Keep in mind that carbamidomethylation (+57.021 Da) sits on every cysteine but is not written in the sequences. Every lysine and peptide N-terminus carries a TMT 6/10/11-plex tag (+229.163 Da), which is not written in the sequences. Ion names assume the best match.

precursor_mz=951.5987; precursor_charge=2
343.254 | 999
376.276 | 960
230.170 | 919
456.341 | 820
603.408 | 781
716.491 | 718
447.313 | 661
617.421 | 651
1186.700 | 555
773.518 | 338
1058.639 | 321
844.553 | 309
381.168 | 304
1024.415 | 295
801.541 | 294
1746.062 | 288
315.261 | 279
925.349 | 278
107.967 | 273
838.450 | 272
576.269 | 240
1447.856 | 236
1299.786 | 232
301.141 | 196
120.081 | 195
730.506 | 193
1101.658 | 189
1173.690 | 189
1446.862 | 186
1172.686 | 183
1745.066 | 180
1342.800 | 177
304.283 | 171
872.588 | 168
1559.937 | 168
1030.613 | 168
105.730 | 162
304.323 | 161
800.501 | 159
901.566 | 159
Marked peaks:
m/z 376.276: y1 +K
m/z 447.313: y2 +A
m/z 617.421: y4 +GI
m/z 730.506: y5 +L
m/z 801.541: y6 +A
m/z 872.588: y7 +A
m/z 1058.639: y9 +GE
m/z 1186.700: y11 +GA
m/z 1299.786: y12 +L
m/z 1446.862: y13 +F
m/z 1559.937: y14 +L
m/z 343.254: b1 +I
m/z 456.341: b2 +L
m/z 603.408: b3 +F
m/z 716.491: b4 +L
m/z 773.518: b5 +G
m/z 844.553: b6 +A
m/z 901.566: b7 +G
m/z 1030.613: b8 +E
m/z 1101.658: b9 +A
m/z 1172.686: b10 +A
m/z 1342.800: b12 +LG
m/z 315.261: a1
m/z 120.081: imm. F
m/z 230.170: intact tag
m/z 1173.690: b10 M+1
m/z 1447.856: y13 M+1
What it could be:
- ILFLGAGEAALGIAK (99%)
Calculated mass: 1901.1756 Da; Explained intensity: 79%; Cleavages seen: 14 of 14; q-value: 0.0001; Taxon: Rattus norvegicus

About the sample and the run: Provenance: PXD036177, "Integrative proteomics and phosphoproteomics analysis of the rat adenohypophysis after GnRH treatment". Species of origin: Rattus norvegicus. The sample: material: adenohypophysis; multiplexed conditions: negative control and GnRH (gonadorelin) treated. The peptides result from digestion with trypsin. Acquisition details: instrument Q Exactive HF, fragmentation HCD.